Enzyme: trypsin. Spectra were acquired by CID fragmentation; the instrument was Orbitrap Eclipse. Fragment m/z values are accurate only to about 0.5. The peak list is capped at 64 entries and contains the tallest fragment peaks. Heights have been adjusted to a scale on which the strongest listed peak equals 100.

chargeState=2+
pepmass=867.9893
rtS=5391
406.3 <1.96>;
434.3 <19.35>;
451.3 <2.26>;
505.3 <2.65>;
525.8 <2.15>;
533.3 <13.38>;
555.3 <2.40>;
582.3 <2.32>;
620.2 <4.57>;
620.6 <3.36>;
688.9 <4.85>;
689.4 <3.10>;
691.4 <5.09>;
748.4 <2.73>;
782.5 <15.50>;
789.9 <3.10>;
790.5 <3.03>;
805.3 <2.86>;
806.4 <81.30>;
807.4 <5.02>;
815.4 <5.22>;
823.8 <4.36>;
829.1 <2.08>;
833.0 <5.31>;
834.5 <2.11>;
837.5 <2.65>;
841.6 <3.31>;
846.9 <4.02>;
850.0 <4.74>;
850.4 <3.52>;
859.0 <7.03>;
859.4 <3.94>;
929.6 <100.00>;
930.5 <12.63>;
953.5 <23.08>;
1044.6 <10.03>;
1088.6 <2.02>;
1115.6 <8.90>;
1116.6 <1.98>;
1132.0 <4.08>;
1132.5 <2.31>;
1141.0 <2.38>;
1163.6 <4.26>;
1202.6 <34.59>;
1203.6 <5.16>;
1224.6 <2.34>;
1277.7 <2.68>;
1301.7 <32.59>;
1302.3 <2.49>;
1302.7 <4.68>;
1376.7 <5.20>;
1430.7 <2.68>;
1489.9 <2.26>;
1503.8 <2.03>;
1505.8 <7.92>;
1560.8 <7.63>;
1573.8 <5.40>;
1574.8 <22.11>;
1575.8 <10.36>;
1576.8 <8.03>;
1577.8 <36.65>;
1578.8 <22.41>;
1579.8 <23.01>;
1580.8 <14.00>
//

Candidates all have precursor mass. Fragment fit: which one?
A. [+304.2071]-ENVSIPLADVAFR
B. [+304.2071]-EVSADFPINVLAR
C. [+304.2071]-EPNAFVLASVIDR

(B)
Ion matches (b and y): 4 for A, 17 for B and 3 for C.

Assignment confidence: 99%
Fragment ions:
m/z 929.6: y8
m/z 806.4: b5
m/z 1202.6: y11
m/z 1301.7: y12
m/z 953.5: b6
m/z 434.3: b1
m/z 782.5: y7
m/z 533.3: b2
m/z 930.5: y8 M+1
m/z 1044.6: y9
m/z 1115.6: y10
m/z 1560.8: b12
m/z 859.0: parent-H2O(2+)
m/z 1376.7: b10
m/z 1203.6: y11 M+1
m/z 691.4: b4
m/z 807.4: b5 M+1
m/z 1163.6: b8
m/z 1277.7: b9
m/z 505.3: a2
m/z 555.3: y5-NH3
m/z 1489.9: b11
m/z 1116.6: y10 M+1
m/z 406.3: a1